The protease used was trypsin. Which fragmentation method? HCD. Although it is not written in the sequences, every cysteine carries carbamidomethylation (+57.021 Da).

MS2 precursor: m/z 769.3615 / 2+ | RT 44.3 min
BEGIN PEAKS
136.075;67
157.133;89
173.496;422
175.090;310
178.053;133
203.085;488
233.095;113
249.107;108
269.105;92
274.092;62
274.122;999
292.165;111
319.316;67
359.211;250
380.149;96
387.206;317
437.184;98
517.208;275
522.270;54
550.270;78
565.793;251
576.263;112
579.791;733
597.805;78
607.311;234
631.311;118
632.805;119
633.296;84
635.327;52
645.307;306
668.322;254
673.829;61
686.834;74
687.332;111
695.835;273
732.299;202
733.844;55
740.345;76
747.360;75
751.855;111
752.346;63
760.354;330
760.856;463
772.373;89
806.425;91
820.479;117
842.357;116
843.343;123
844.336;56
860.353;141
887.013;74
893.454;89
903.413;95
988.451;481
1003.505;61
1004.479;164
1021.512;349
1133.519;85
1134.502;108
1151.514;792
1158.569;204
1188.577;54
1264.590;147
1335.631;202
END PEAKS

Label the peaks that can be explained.
249.107 y2 +TE; 380.149 y3 +M; 517.208 y4 +H; 732.299 y6 +SQ; 860.353 y7 +Q; 988.451 y8 +K; 1151.514 y9 +Y; 576.263 y9 2+; 1264.590 y10 +I; 632.805 y10 2+; 1335.631 y11 +A; 668.322 y11 2+; 733.844 y12 2+ +M; 203.085 b2 +AM; 274.122 b3 +A; 387.206 b4 +I; 550.270 b5 +Y; 806.425 b7 +KQ; 893.454 b8 +S; 1021.512 b9 +Q; 1158.569 b10 +H; 579.791 b10 2+; 645.307 b11 2+ +M; 695.835 b12 2+ +T; 1003.505 b9-H2O; 1004.479 b9-NH3; 686.834 b12-H2O 2+; 175.090 a2; 359.211 a4; 760.354 prec-H2O 2+; 760.856 prec-NH3 2+; 233.095 MT internal; 269.105 HM internal; 292.165 YK internal; 136.075 Y immonium; 687.332 b12-H2O 2+ iso1

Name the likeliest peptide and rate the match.
1. AMAIYKQSQHMTE 99%